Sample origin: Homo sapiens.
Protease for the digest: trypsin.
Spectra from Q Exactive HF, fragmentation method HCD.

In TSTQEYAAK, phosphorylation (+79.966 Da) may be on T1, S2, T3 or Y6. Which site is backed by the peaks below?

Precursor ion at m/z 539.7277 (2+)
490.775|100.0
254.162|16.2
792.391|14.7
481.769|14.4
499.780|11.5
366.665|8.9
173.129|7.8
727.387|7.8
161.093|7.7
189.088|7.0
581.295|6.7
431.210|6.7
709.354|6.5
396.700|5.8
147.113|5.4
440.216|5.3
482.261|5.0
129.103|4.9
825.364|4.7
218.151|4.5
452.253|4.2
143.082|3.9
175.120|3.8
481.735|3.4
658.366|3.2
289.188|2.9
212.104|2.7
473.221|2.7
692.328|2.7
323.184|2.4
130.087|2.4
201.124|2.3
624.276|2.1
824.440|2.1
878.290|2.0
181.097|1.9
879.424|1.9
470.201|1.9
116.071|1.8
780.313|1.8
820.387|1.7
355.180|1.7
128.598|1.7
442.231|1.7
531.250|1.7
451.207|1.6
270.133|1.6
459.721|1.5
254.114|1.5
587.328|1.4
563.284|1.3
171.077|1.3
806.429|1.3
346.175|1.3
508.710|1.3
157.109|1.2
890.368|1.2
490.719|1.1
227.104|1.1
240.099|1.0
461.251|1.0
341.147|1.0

Placement on T3 fits b2 at 189.088 and y7 at 890.368; placement on S2 does not. Putting the modification on T3 matches b2 at 189.088 and y7 at 890.368; putting it on T1 does not. For y4 at 452.253, y5 at 581.295 and y6 at 709.354, T3 gives a match and placement on Y6 gives none. Answer: T3 (TST[Phospho]QEYAAK).

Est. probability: 99%
Fragment matches:
| m/z | ion |
|---|---|
| 792.391 | y7-98 |
| 161.093 | a2 |
| 189.088 | b2 |
| 581.295 | y5 |
| 709.354 | y6 |
| 396.700 | y7-98^2+ |
| 147.113 | y1 |
| 440.216 | y8-98^2+ |
| 129.103 | y1-18 |
| 218.151 | y2 |
| 452.253 | y4 |
| 289.188 | y3 |
| 692.328 | y6-17 |
| 130.087 | y1-17 |
| 201.124 | y2-17 |
| 879.424 | y8-98 |
| 355.180 | y6^2+ |
| 563.284 | y5-18 |
| 171.077 | b2-18 |
| 346.175 | y6-18^2+ |
| 890.368 | y7 |